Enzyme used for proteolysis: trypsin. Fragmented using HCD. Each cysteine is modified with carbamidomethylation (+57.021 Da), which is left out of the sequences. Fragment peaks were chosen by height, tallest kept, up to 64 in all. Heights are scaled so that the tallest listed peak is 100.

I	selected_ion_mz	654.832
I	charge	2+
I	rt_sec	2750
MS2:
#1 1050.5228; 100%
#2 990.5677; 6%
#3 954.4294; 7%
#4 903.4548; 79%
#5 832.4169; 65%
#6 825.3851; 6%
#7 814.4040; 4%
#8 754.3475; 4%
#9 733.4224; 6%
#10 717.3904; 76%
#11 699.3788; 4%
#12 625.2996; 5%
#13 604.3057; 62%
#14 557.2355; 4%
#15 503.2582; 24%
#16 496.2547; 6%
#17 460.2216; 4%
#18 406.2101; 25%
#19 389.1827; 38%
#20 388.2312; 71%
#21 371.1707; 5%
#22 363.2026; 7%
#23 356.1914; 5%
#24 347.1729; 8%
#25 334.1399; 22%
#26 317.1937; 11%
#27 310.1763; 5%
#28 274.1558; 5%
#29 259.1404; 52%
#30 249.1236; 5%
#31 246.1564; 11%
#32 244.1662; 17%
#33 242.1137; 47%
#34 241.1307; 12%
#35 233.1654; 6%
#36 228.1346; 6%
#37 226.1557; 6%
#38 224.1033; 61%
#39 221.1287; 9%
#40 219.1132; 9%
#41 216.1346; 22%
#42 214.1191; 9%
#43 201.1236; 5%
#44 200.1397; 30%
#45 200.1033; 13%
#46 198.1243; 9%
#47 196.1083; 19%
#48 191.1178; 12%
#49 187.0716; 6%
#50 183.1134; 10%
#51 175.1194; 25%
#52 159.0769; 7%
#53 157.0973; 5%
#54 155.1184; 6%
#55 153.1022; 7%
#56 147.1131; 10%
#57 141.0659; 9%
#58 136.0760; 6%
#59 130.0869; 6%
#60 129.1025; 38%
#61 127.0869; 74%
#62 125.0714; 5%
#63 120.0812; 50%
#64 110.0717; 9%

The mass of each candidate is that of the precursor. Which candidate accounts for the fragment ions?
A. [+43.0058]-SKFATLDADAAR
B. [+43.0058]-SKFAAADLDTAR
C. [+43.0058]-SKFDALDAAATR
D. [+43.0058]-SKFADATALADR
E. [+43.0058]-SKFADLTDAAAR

[+43.0058]-SKFADLTDAAAR (E). Count the b and y ions that match: 9 for A, 7 for B, 7 for C, 7 for D and 12 for E.

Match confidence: firm
Marked peaks:
120.0812 immonium F
159.0769 int AD-CO
175.1194 y1
187.0716 int AD
191.1178 int FA-CO
214.1191 int AAA
219.1132 int FA
241.1307 b2-H2O
242.1137 b2-NH3
246.1564 y2
259.1404 b2
317.1937 y3
334.1399 int FAD
388.2312 y4
389.1827 b3-NH3
406.2101 b3
460.2216 b4-NH3
503.2582 y5
604.3057 y6
699.3788 y7-H2O
717.3904 y7
814.4040 y8-H2O
832.4169 y8
903.4548 y9
1050.5228 y10